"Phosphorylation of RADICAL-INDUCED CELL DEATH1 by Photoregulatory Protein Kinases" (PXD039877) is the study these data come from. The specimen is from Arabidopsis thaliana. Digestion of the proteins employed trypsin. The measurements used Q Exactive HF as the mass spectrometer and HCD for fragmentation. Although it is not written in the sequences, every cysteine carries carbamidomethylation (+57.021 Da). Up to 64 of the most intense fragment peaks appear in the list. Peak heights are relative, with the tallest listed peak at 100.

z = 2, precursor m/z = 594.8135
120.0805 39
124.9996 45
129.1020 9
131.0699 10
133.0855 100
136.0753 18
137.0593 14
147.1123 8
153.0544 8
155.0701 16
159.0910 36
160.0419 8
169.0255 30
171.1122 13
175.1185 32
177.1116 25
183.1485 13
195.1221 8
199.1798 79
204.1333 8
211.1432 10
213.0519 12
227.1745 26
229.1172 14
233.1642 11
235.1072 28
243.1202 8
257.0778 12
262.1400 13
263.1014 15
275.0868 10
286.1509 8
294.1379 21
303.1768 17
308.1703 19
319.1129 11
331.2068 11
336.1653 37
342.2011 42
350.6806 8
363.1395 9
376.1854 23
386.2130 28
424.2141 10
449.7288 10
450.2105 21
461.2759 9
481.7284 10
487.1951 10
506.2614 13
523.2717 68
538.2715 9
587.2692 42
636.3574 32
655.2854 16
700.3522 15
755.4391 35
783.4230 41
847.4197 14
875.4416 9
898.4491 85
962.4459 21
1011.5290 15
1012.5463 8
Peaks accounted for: 175.1185 (y1+); 303.1768 (y2+); 450.2105 (y3+); 587.2692 (y4+); 294.1379 (y4++); 700.3522 (y5+); 350.6806 (y5++); 847.4197 (y6+); 424.2141 (y6++); 962.4459 (y7+); 481.7284 (y7++); 538.2715 (y8++); 227.1745 (b2+); 342.2011 (b3+); 286.1509 (y2-NH3+); 386.2130 (y3-CH4SO+); 523.2717 (y4-CH4SO+); 262.1400 (y4-CH4SO++); 636.3574 (y5-CH4SO+); 783.4230 (y6-CH4SO+); 898.4491 (y7-CH4SO+); 449.7288 (y7-CH4SO++); 1011.5290 (y8-CH4SO+); 199.1798 (a2+); 376.1854 (int LDF); 120.0805 (imm F)
Possible peptides: {"ILDFLHM[Oxidation]QR": "almost certain"}
Molecular formula: C53H85N15O14S | Precursor mass error: +0.3 ppm | Intensity explained: 52% | Bonds covered: 8 of 8 | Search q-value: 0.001 | Peptide ends: one end was not made by the enzyme